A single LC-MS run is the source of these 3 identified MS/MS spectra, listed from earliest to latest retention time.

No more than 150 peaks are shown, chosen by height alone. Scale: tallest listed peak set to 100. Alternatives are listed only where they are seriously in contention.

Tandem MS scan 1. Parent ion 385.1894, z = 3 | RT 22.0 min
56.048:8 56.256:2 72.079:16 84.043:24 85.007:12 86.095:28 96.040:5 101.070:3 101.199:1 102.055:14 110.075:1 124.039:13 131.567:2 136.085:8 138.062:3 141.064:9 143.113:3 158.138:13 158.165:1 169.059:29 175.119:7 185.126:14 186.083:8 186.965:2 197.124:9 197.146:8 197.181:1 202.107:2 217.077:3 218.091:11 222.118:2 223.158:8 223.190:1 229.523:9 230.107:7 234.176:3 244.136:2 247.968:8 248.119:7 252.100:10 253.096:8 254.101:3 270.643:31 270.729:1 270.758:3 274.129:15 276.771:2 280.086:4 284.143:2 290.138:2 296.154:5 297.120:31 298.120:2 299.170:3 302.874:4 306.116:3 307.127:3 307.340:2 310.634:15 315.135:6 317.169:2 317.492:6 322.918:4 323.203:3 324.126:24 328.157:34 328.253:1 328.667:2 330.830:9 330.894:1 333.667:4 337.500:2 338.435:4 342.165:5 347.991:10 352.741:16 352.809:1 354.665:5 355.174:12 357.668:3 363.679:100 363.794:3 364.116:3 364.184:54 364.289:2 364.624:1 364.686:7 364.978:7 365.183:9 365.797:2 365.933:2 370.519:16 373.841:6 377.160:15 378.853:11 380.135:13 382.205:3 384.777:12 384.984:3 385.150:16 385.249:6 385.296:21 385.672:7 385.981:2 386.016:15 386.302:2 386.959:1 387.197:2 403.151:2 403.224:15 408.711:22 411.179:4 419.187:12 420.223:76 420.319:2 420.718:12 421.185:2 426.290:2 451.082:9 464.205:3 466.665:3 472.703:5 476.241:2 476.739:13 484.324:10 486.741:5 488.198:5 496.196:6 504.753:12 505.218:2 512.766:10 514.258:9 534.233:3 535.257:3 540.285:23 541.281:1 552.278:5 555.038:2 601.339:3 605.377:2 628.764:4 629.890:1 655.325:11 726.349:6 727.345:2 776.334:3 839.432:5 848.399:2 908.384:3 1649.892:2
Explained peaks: [(84.04, "immonium E-H2O"), (86.10, "immonium L/I"), (101.07, "immonium Q"), (102.06, "a1"), (169.06, "b2-H2O"), (175.12, "y1"), (185.13, "internal IA"), (270.64, "y4 2+"), (297.12, "b3-H2O"), (299.17, "internal GQI"), (315.14, "b3"), (324.13, "internal ADH"), (328.16, "y5 2+"), (363.68, "y6 2+"), (364.18, "y6 2+ isotope"), (364.69, "y6 2+ 2nd isotope"), (403.22, "y3"), (411.18, "b4-NH3"), (420.22, "y7 2+"), (512.77, "y9 2+"), (540.29, "y4"), (655.33, "y5"), (726.35, "y6"), (839.43, "y7")]
Potential peptides:
1) EGQIADHIDR	0.90
Calculated mass: 1152.5523 Da; Matched intensity: 44%; Protein: Actinobacteria/chloroflexi VLRF1 release factor domain-containing protein (HFX_2662, I3R7Y0); Neutral mass: 1152.546 Da; Residues the ladder does not order: G2-Q3, I8-D9

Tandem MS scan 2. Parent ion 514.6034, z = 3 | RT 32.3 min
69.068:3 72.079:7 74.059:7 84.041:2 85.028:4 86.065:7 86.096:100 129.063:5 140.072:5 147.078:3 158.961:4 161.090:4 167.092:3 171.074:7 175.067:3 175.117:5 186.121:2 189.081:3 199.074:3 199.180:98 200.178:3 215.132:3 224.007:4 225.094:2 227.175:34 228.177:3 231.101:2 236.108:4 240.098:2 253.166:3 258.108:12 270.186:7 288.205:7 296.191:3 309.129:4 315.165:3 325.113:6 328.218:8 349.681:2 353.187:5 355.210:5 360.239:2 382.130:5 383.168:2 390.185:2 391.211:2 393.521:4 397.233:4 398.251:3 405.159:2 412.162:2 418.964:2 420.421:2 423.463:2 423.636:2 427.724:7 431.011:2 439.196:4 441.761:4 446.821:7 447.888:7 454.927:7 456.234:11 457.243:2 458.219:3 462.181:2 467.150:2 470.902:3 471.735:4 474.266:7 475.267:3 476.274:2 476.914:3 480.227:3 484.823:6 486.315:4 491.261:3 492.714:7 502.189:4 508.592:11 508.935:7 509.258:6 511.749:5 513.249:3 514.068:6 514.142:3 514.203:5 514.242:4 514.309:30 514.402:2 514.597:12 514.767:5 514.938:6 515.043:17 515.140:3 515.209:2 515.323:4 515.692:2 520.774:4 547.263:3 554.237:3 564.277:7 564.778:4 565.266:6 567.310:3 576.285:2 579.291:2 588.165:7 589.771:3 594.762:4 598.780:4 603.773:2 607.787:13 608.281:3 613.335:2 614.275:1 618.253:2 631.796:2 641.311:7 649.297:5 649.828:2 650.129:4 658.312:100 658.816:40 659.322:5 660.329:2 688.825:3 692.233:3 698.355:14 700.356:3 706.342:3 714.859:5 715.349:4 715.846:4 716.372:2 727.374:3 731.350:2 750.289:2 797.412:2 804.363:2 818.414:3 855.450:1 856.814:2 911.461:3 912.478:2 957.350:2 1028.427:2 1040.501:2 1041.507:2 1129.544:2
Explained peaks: [(72.08, "immonium V"), (74.06, "immonium T"), (86.10, "immonium L/I"), (175.12, "y1"), (199.18, "a2"), (227.18, "b2"), (228.18, "b2 isotope"), (288.21, "y2"), (328.22, "b3"), (349.68, "y6 2+"), (405.16, "internal TSSE"), (427.72, "y8 2+"), (456.23, "y9 2+"), (457.24, "y4-NH3"), (474.27, "y4"), (475.27, "y4 isotope"), (508.59, "parent-H2O 3+"), (508.94, "parent-NH3 3+"), (511.75, "y10-H2O 2+"), (514.60, "parent 3+"), (564.28, "y11 2+"), (564.78, "y11 2+ isotope"), (598.78, "y12-H2O 2+"), (607.79, "y12 2+"), (649.30, "y13-H2O 2+"), (658.31, "y13 2+"), (658.82, "y13 2+ isotope"), (659.32, "y13 2+ 2nd isotope"), (698.36, "y6"), (706.34, "y14-NH3 2+"), (714.86, "y14 2+"), (727.37, "b8-H2O"), (797.41, "y7"), (911.46, "y9"), (1040.50, "y10"), (1041.51, "y10 isotope")]
Potential peptides:
1) IITSSEGGVSHDAIR	0.99
Calculated mass: 1540.7845 Da; Matched intensity: 56%; Protein: Gas vesicle protein F (gvpF, Q02231); Neutral mass: 1540.788 Da; Residues the ladder does not order: S10-H11, D12-A13

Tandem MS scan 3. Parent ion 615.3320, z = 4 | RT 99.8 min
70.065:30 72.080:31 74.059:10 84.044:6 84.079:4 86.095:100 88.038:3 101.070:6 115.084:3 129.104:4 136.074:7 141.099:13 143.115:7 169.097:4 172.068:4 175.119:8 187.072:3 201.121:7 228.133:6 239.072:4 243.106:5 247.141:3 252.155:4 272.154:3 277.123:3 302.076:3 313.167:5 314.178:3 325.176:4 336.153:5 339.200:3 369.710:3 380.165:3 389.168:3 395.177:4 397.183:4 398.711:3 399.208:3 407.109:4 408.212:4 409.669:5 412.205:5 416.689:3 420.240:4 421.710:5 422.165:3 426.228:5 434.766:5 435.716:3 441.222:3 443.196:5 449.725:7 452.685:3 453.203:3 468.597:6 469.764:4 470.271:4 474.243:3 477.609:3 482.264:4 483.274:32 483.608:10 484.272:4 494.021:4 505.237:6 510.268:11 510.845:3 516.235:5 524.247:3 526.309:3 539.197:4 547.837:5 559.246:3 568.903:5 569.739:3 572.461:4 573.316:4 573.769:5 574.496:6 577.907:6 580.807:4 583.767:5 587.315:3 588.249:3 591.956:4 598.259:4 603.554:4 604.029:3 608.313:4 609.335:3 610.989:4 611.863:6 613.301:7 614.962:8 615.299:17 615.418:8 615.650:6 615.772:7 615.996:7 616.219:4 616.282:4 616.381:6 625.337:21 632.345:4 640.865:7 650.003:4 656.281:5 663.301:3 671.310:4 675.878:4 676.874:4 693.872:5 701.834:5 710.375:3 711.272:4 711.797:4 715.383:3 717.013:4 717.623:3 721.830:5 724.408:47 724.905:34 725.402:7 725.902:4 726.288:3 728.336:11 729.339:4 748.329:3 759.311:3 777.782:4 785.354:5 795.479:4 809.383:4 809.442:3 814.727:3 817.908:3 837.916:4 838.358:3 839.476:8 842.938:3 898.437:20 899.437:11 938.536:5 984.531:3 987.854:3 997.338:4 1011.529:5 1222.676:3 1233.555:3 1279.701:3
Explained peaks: [(70.07, "immonium P"), (72.08, "immonium V"), (74.06, "immonium T"), (84.04, "immonium E-H2O"), (86.10, "immonium L/I"), (88.04, "immonium D"), (169.10, "internal PA"), (175.12, "y1"), (201.12, "internal SI"), (228.13, "internal GLG"), (243.11, "internal AGGG"), (339.20, "internal GLPA"), (369.71, "y6 2+"), (397.18, "internal PAGGGG"), (412.21, "b8-H2O 2+"), (420.24, "y7 2+"), (443.20, "b4"), (449.73, "b9 2+"), (483.27, "y15 3+"), (483.61, "y15 3+ isotope"), (526.31, "y9 2+"), (608.31, "y5-NH3"), (625.34, "y5"), (671.31, "b6"), (675.88, "y14 2+"), (724.41, "y15 2+"), (724.91, "y15 2+ isotope"), (725.40, "y15 2+ 2nd isotope"), (725.90, "y15 2+ 3rd isotope"), (728.34, "b7"), (729.34, "b7 isotope"), (809.44, "y17 2+"), (839.48, "y7"), (898.44, "b9"), (899.44, "b9 isotope"), (938.54, "y8"), (1011.53, "b10"), (1222.68, "y12"), (1279.70, "y13")]
Potential peptides:
1) HFASIDGLGLPAGGGGIVTLAEHLR	0.90
Calculated mass: 2457.3128 Da; Matched intensity: 50%; Protein: Sulfatase-like protein (aslA, I3R4Y0); Neutral mass: 2457.299 Da; Residues the ladder does not order: H1-S4, I5-D6, A21-L24

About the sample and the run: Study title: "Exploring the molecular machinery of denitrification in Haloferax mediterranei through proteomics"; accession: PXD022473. The sample was obtained from Haloferax mediterranei ATCC 33500. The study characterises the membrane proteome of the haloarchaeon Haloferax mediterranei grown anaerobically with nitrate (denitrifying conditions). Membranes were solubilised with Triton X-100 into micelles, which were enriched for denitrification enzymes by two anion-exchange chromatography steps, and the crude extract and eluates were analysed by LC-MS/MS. Recorded for this sample: strain: R-4 (ATCC 33500); material: membrane fraction (detergent micelles); genotype: wild type; treatment: anaerobic with 50 mM nitrate (denitrifying); time: 6 days anaerobic incubation; medium: 20% salt water with 0.5% yeast extract; extract: Triton X-100 solubilised membrane proteins; method: reversed-phase peptide LC, positive ESI QTOF, Auto MS/MS. Enzyme: trypsin. The technique used to fragment the peptides was CID.